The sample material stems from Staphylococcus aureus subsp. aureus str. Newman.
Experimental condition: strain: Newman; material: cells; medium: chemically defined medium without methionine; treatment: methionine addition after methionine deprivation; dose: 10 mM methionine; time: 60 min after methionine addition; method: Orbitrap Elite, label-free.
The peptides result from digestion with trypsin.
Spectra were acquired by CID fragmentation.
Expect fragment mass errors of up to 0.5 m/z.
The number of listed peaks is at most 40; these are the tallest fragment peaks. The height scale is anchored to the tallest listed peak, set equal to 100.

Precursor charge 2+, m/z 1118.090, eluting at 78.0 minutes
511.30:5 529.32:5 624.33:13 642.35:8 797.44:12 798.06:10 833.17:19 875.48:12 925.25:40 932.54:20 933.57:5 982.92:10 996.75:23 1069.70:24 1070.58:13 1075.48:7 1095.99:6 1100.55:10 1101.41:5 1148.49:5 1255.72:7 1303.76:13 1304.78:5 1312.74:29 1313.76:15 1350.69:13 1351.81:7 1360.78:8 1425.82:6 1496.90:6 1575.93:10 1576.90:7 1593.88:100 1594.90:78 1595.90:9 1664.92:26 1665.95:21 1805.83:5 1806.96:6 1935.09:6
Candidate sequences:
  TGIDALAPALGSVHGPYK[Carbamidomethyl]GEPK: weak, 55%
  TGIDALAPALGSVHGPYKGE[Carbamidomethyl]PK: very weak, 10%
The peaks do not settle the modification site.
Peaks accounted for (best match): 624.33 [b7-H2O] | 642.35 [b7] | 797.44 [y15^2] | 833.17 [y16^2] | 875.48 [y7] | 925.25 [y18^2] | 932.54 [y8] | 933.57 [y8 13C] | 982.92 [y19^2] | 996.75 [b20^2] | 1069.70 [y9] | 1070.58 [y9 13C] | 1255.72 [y11] | 1303.76 [b14] | 1304.78 [b14 13C] | 1312.74 [y12] | 1313.76 [y12 13C] | 1360.78 [b15] | 1425.82 [y13] | 1496.90 [y14] | 1575.93 [y15-H2O] | 1593.88 [y15] | 1594.90 [y15 13C] | 1664.92 [y16] | 1665.95 [y16 13C]